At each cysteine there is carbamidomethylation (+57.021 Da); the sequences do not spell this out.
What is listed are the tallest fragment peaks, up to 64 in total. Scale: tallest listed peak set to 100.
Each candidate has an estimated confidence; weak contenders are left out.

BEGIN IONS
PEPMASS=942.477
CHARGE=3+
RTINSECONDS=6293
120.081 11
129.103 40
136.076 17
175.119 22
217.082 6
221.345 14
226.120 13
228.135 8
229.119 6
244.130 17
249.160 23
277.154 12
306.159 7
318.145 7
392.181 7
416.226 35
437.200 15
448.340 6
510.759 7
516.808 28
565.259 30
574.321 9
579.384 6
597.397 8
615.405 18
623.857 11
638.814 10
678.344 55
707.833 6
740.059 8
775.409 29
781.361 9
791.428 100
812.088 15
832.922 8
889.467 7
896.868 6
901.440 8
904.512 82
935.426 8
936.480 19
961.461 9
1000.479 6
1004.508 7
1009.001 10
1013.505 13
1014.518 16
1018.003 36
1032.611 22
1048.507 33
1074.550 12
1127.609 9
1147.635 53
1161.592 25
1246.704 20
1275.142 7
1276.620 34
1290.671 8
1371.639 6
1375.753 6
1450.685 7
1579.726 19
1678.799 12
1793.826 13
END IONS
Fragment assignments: y1 (175.12) | y2 (306.16) | y3 (437.20) | y4 (565.26) | y5 (678.34) | y6 (791.43) | y7 (904.51) | y8 (1032.61) | y8 2+ (516.81) | y9 (1147.64) | y9 2+ (574.32) | y10 (1246.70) | y10 2+ (623.86) | y11 (1375.75) | y13 2+ (775.41) | y14 2+ (832.92) | y15 2+ (889.47) | y21 3+ (812.09) | y22 2+ (1275.14) | b2 (277.15) | b3 (392.18) | b8 (935.43) | b9 (1048.51) | b10 (1161.59) | b11 (1276.62) | b11 2+ (638.81) | b13 (1450.69) | b14 (1579.73) | b15 (1678.80) | b16 (1793.83) | b17 2+ (961.46) | b18 2+ (1018.00) | b19 2+ (1074.55) | b14-H2O 2+ (781.36) | b18-H2O 2+ (1009.00) | a2 (249.16) | precursor-H2O 3+ (936.48) | internal DT (217.08) | internal LD (229.12) | internal DK (244.13) | Y immonium (136.08)
Sequences that fit:
1) LYDTDRNGILDSSEVDKIILQMMR | 99%
Modified residues: none; Formula: C120H201N33O41S2; Matched intensity: 76%; Source protein: Diacylglycerol kinase alpha (DGKA, P23743); Position in protein: 121-144; Taxon: Homo sapiens; Neutral mass: 2824.409 Da; Residues the ladder does not order: L1-Y2, T4-G8

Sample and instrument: Source organism: Homo sapiens. Recorded for this sample: material: bladder tissue; method: LC-MS/MS, Q Exactive HF. Proteolysis: trypsin. Fragmentation used: HCD.